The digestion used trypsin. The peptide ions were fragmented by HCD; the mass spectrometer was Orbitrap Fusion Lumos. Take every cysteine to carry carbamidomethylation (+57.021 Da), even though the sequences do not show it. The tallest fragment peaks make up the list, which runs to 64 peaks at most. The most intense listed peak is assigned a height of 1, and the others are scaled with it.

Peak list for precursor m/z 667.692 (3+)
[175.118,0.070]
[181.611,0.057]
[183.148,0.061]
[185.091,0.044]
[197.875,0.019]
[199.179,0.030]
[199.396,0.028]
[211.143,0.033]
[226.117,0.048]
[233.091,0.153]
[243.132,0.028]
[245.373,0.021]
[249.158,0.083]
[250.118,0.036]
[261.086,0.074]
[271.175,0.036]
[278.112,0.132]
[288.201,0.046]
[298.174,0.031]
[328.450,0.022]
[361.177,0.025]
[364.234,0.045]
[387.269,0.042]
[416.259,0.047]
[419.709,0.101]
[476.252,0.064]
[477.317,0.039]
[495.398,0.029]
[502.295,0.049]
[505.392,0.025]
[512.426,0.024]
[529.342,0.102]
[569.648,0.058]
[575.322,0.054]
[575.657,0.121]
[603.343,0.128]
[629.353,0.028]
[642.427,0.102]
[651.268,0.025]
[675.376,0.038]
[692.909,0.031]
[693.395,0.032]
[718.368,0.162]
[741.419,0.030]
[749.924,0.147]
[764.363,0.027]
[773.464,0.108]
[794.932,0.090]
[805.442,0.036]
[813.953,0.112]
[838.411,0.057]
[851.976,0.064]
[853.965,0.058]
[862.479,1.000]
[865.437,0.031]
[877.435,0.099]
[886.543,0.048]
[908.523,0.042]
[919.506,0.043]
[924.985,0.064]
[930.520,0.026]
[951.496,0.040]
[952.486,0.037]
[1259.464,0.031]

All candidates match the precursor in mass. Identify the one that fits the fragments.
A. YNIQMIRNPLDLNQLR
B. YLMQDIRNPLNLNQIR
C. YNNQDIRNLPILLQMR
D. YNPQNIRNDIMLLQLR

The peptide is YNPQNIRNDIMLLQLR (D). b and y ions matched: 6 for A, 6 for B, 5 for C and 13 for D.

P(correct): 99%
Peaks accounted for:
- 175.118: y1
- 226.117: internal PQ
- 250.118: a2
- 261.086: b2-NH3
- 271.175: y2-NH3
- 278.112: b2
- 288.201: y2
- 416.259: y3
- 529.342: y4
- 575.322: y14^3+
- 642.427: y5
- 692.909: y11^2+
- 741.419: y12-NH3^2+
- 749.924: y12^2+
- 773.464: y6
- 805.442: y13-NH3^2+
- 813.953: y13^2+
- 853.965: y14-NH3^2+
- 862.479: y14^2+
- 886.543: y7
- 919.506: y15^2+